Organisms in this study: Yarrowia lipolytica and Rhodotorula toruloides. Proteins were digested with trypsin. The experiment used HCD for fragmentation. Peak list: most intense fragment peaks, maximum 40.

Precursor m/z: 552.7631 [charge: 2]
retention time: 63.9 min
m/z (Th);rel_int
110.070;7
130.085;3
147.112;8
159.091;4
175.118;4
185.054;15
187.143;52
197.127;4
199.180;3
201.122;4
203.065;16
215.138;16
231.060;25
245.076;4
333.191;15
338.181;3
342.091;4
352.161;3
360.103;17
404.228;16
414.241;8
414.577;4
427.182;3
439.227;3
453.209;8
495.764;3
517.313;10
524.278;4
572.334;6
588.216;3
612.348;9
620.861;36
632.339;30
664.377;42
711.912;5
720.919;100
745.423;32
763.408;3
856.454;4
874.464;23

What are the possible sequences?
DDELDIAWK (near certain)

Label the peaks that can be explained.
y1 +K = 147.112 | y2 +W = 333.191 | y3 +A = 404.228 | y4 +I = 517.313 | y5 +D = 632.339 | y6 +L = 745.423 | y7 +E = 874.464 | b2 +DD = 231.060 | b3 +E = 360.103 | b5 +LD = 588.216 | y1-NH3 = 130.085 | y7-H2O = 856.454 | b3-H2O = 342.091 | a2 = 203.065 | imm W = 159.091